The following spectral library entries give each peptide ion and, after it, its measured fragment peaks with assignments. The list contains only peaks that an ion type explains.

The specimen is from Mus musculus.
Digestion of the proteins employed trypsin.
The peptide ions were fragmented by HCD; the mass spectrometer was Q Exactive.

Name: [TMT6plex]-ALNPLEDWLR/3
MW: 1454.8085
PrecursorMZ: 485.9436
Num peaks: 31
102.055 2 immonium E
112.087 1 immonium R-NH3
158.092 5 y1-NH3
159.091 21 immonium W
175.119 23 y1
183.149 9 internal PL-CO
211.144 2 internal PL
230.170 7 tag ion
245.077 2 internal ED
271.176 6 y2-NH3
272.175 4 internal WL-CO
273.212 5 a1
274.118 2 internal DW-CO
288.202 5 y2
300.170 2 internal WL
301.207 20 b1
302.113 3 internal DW
386.296 4 a2
413.145 2 internal EDW-H2O
414.291 25 b2
431.155 3 internal EDW
457.255 3 y3-NH3
474.281 27 y3
500.338 10 a3
528.334 100 b3
572.281 1 y4-NH3
589.308 10 y4
700.340 6 y5-H2O
718.350 29 y5
831.434 6 y6
928.488 1 y7
Certainty: 0.99

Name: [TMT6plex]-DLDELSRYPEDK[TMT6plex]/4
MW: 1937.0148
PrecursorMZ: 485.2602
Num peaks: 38
102.055 38 immonium E
112.087 6 immonium R-NH3
136.076 56 immonium Y
199.107 5 internal PE-CO
201.123 9 internal LS
227.102 5 internal PE
229.118 4 internal LD
230.170 69 tag ion
233.129 4 internal YP-CO
244.140 13 internal SR
245.077 5 internal DE
261.122 5 internal YP
345.197 64 b1
350.197 4 y4-H2O++
357.224 5 internal LSR
359.202 9 y4++
376.275 87 y1
407.204 7 internal SRY
430.286 15 a2
458.280 38 b2
491.302 41 y2
518.784 7 y6++
520.781 8 b7-H2O++
529.787 28 b7++
553.295 10 y7-H2O++
562.300 76 y7++
573.307 100 b3
602.336 6 y3-H2O
609.838 6 y8-H2O++
611.318 4 b8++
618.842 36 y8++
674.356 22 y9-H2O++
683.363 9 y9++
684.339 5 b4-H2O
702.350 48 b4
717.398 19 y4
815.438 4 b5
880.462 7 y5
Certainty: 0.99